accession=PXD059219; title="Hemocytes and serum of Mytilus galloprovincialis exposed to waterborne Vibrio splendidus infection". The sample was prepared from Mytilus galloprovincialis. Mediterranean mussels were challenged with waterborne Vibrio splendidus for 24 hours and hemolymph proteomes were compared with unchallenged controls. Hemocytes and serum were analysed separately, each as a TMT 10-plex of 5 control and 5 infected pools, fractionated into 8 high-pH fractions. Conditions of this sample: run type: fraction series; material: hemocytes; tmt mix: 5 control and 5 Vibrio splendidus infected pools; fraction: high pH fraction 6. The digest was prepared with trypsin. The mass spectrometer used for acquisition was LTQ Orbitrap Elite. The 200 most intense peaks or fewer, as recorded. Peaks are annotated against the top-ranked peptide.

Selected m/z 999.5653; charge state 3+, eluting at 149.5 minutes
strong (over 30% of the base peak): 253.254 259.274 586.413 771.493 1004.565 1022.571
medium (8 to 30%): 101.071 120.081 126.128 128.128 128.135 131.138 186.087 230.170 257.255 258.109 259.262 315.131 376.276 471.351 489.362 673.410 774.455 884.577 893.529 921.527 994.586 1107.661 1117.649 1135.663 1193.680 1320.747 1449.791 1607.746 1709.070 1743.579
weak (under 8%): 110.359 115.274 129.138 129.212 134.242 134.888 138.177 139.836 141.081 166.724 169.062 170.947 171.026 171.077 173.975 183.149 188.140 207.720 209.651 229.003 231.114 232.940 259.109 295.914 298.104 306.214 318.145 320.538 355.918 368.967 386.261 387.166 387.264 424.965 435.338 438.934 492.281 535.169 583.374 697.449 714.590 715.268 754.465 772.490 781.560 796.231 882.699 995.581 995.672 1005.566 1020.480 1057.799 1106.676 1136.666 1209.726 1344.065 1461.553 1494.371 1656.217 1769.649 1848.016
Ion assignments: 376.276 [y1 +K[TMT6plex]] | 489.362 [y2 +L] | 586.413 [y3 +P] | 771.493 [y5 +GQ] | 884.577 [y6 +I] | 471.351 [b2 +IK[TMT6plex]] | 673.410 [b4 +DS] | 774.455 [b5 +T] | 921.527 [b6 +F] | 1022.571 [b7 +T] | 1135.663 [b8 +I] | 1320.747 [b10 +GQ] | 1449.791 [b11 +E] | 697.449 [y4-NH3] | 754.465 [y5-NH3] | 1004.565 [b7-H2O] | 1117.649 [b8-H2O] | 893.529 [a6] | 994.586 [a7] | 1107.661 [a8] | 186.087 [int(GQ)] | 258.109 [int(QE)] | 315.131 [int(GQE)] | 101.071 [immonium Q] | 120.081 [immonium F] | 230.170 [whole tag] | 126.128 [reporter ion] | 128.128 [reporter ion] | 128.135 [reporter ion] | 129.138 [reporter ion] | 131.138 [reporter ion] | 772.490 [y5 iso1] | 995.581 [a7 iso1] | 1005.566 [b7-H2O iso1] | 1136.666 [b8 iso1]
Peptide: IK[TMT6plex]DSTFTIGQEFQSTSLIGQPLK[TMT6plex]
Estimated probability: 99%
Monoisotopic mass: 2995.6636 Da; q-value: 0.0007; From protein: Lipocalin/cytosolic fatty-acid binding domain-containing protein (MGAL_10B025853, A0A8B6GHC2); Location: 58-80; Order taken from the database: I1-K2, D3-S4, G9-Q10, F12-L17, G19-Q20